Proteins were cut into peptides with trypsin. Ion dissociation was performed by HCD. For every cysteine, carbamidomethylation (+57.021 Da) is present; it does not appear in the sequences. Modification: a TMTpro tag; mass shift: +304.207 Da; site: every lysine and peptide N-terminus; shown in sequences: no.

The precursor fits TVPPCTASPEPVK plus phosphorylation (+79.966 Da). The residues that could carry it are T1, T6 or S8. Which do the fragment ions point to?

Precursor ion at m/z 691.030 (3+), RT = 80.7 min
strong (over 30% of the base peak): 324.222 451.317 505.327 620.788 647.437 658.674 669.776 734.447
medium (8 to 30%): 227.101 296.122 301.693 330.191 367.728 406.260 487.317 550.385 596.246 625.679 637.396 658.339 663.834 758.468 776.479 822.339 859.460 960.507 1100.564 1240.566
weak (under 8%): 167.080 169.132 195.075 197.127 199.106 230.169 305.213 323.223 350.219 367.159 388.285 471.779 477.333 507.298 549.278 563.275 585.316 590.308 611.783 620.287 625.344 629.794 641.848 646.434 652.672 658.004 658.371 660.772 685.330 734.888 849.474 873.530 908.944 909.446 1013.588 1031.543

b6 at 960.507 and b7 at 1031.543 will fit S8 but will not fit T6. There is a fit between b1 at 406.260, b2 at 505.327 and b6 at 960.507 and S8, and none between b1 at 406.260, b2 at 505.327 and b6 at 960.507 and T1. The site turns out to be S8: TVPPCTAS(ph)PEPVK.

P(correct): 0.99
Identified fragments: int. VP-CO (169.132) | int. VP (197.127) | int. PE-CO (199.106) | int. PE (227.101) | whole tag (305.213) | y3 2+ (324.222) | b1 (406.260) | y1 (451.317) | y6-H3PO4 2+ (471.779) | a2 (477.333) | b2-H2O (487.317) | b2 (505.327) | y7-H3PO4 2+ (507.298) | y2 (550.385) | y3 (647.437) | parent-H3PO4 3+ (658.371) | y11-H3PO4 2+ (734.888) | y4-H2O (758.468) | y4 (776.479) | b5 (859.460) | y5 (873.530) | b6 (960.507) | y7-H3PO4 (1013.588) | b7 (1031.543) | b8-H3PO4 (1100.564)